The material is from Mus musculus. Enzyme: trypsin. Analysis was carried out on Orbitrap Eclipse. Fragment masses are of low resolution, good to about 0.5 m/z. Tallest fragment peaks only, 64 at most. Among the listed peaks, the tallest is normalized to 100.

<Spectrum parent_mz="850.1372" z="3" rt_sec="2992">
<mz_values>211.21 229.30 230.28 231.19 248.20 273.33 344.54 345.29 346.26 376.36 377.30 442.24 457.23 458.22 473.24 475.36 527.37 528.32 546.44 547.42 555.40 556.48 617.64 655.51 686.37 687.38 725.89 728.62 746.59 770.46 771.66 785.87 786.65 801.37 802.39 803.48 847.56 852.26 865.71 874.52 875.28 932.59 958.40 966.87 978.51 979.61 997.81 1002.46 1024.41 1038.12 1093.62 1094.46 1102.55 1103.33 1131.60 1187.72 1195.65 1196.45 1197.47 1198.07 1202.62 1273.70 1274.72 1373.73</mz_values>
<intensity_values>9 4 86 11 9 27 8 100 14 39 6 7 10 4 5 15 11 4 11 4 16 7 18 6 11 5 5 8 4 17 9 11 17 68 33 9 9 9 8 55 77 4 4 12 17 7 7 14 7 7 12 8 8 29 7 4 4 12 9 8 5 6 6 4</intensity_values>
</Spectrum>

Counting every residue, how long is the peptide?
17 residues in total.

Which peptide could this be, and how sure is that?
  (tmt)-DPLMDPSLK(tmt)DMTEAAVK(tmt) (confidence 99%)

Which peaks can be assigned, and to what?
345.29 [b1+]; 376.36 [y1+]; 377.30 [y1+ isotope]; 442.24 [b2+]; 475.36 [y2+]; 527.37 [a3+]; 546.44 [y3+]; 555.40 [b3+]; 556.48 [b3+ isotope]; 617.64 [y4+]; 686.37 [b4+]; 687.38 [b4+ isotope]; 725.89 [y9++]; 746.59 [y5+]; 785.87 [b10++]; 801.37 [b5+]; 802.39 [b5+ isotope]; 847.56 [y6+]; 865.71 [y12-H2O++]; 874.52 [y12++]; 966.87 [b13++]; 978.51 [y7+]; 979.61 [y7+ isotope]; 997.81 [y14++]; 1002.46 [b14++]; 1093.62 [y8+]; 1094.46 [y8+ isotope]; 1102.55 [y16++]

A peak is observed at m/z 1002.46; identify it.
Assignment for m/z 1002.46: b14++, i.e. the first 14 residues (DPLMDPSLKDMTEA), charge 2+.

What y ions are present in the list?
y1, y2, y3, y4, y5, y6, y7, y8, y9, y12, y14 and y16.

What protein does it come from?
Alkaline phosphatase (Akp3, F8VQM0), residues 300 to 316.